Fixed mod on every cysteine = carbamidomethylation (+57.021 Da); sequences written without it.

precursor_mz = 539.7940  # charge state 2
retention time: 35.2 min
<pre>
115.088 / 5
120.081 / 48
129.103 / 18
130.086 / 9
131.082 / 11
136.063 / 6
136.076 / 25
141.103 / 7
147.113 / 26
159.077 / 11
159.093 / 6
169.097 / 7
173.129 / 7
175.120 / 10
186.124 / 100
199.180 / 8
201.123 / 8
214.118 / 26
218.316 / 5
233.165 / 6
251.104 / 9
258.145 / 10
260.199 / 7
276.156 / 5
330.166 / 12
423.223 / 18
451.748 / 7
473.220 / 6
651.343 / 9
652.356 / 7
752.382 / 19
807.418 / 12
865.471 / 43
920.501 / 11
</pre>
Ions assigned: 147.11 -> y1+ +K, 276.16 -> y2+ +E, 423.22 -> y3+ +F, 651.34 -> y5+ +DI, 752.38 -> y6+ +T, 865.47 -> y7+ +I, 214.12 -> b2+ +NV, 129.10 -> y1-H2O+, 130.09 -> y1-NH3+, 258.15 -> y2-H2O+, 186.12 -> a2+, 330.17 -> int(ITD), 120.08 -> imm F
Best match: NVITDIFEK (confidence 0.99)
Theoretical neutral mass: 1077.5706 Da
Precursor mass error: +2.6 ppm
Intensity explained: 65%
Cleavages seen: 6 of 8

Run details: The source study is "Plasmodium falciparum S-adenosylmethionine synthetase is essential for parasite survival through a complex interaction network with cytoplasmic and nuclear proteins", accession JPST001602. The sample: organism: Plasmodium falciparum; strain: NF54; extract: streptavidin pull-down of biotinylated proteins; method: nanoLC-MS/MS Orbitrap Exploris 480 DDA positive mode. Digestion enzyme: trypsin. Note that fragmentation was by HCD.